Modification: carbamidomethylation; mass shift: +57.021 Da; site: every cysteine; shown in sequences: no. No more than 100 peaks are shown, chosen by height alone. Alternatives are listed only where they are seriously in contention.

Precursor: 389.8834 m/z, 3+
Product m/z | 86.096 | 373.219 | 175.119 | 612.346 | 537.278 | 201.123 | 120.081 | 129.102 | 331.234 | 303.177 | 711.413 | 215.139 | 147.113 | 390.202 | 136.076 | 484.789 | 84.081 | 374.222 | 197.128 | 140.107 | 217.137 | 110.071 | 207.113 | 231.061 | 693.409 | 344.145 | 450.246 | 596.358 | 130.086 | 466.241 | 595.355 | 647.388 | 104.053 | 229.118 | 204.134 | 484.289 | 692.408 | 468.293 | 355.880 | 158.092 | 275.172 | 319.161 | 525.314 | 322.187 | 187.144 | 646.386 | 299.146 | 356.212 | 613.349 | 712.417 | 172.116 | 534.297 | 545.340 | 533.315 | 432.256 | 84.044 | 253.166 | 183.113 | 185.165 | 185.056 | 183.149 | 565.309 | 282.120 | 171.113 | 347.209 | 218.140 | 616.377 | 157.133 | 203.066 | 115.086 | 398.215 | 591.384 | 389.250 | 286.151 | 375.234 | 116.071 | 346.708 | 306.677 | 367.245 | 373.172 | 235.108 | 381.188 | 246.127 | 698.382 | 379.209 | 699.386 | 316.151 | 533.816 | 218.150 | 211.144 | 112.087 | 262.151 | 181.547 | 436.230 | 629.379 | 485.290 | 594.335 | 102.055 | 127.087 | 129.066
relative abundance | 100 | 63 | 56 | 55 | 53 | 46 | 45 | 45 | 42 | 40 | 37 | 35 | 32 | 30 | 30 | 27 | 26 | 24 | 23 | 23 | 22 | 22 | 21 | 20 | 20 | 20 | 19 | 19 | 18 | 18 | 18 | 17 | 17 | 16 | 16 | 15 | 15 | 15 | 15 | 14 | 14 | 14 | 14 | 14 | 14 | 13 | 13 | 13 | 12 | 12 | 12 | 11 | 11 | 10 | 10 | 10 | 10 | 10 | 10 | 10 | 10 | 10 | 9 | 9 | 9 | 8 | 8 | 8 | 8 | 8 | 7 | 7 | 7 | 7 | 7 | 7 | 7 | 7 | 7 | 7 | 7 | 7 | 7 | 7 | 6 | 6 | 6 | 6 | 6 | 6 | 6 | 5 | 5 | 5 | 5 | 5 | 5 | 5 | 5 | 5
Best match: IDDIVSGHK[+56.0262]K - highly likely, 90%
Modified residues: propionylation on K9; Precursor error: -1.0 ppm; Share of listed intensity explained: 35%; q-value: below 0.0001; From protein: T-complex protein 1 subunit gamma (CCT3, P49368); Location: 519-528; Taxon: Homo sapiens; Precursor neutral mass: 1166.628 Da; Residues whose order the peaks leave open: I1-D2
Peaks accounted for: imm. L/I = 86.096, y5+ = 612.346, a2+ = 201.123, y1-H2O+ = 129.102, y2+ = 331.234, y6+ = 711.413, y1+ = 147.113, imm. K-NH3 = 84.081, imm. H = 110.071, y6-H2O+ = 693.409, b3+ = 344.145, y1-NH3+ = 130.086, internal-SGHK[+56.0262] = 466.241, b2+ = 229.118, y3+ = 468.293, y4+ = 525.314, y5+ 13C = 613.349, y6+ 13C = 712.417, internal-SGH = 282.120, y6-H2O++ = 347.209, y5++ = 306.677, internal-VSGH = 381.188, internal-GHK[+56.0262] = 379.209, a3+ = 316.151, y5-H2O+ = 594.335

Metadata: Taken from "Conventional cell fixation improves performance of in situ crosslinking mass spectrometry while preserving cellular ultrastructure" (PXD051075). Species listed for the study: Escherichia coli and Homo sapiens. The sample: strain: A549; material: cells; treatment: no fixation; dose: 1 mM labeling reagent; time: 30 min labeling; medium: Ham's F-12K with 10% FBS. Enzyme used for proteolysis: trypsin. Peptides were fragmented with HCD and the spectra were recorded on Orbitrap Eclipse.